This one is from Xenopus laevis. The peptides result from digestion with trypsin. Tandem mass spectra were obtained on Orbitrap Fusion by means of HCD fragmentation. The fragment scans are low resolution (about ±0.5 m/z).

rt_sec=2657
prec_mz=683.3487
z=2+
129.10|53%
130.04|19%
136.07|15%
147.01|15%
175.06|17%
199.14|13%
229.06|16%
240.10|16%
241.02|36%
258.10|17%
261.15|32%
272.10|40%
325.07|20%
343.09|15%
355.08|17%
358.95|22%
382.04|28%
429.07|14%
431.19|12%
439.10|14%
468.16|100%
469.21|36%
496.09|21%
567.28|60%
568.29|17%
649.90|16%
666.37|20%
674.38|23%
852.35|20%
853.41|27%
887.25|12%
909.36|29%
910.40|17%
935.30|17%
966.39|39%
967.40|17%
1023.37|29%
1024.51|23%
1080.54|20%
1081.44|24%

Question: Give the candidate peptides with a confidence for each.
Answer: GGGGGGGGGGIDVPVPR
Estimated probability: 99%

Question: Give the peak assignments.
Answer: y1 at 175.06, b4 at 229.06, y2 at 272.10, b6-18 at 325.07, b6 at 343.09, b7-18 at 382.04, a8 at 429.07, b8-18 at 439.10, y4 at 468.16, y4 isotope at 469.21, b9-18 at 496.09, y5 at 567.28, y5 isotope at 568.29, p-18^2 at 674.38, y8 at 852.35, y9 at 909.36, y9 isotope at 910.40, y10 at 966.39, y10 isotope at 967.40, y11 at 1023.37, y11 isotope at 1024.51, y12 at 1080.54

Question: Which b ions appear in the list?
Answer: b4 and b6.

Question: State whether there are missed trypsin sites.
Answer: The peptide contains none.

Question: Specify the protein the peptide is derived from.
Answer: K Homology domain-containing protein (XELAEV_18019123mg, A0A974DF35), residues 268 to 284 (not unique: other genes encoding it, 1).

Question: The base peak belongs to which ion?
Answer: Assignment for m/z 468.16: y4, i.e. the last 4 residues (PVPR), charge 1+.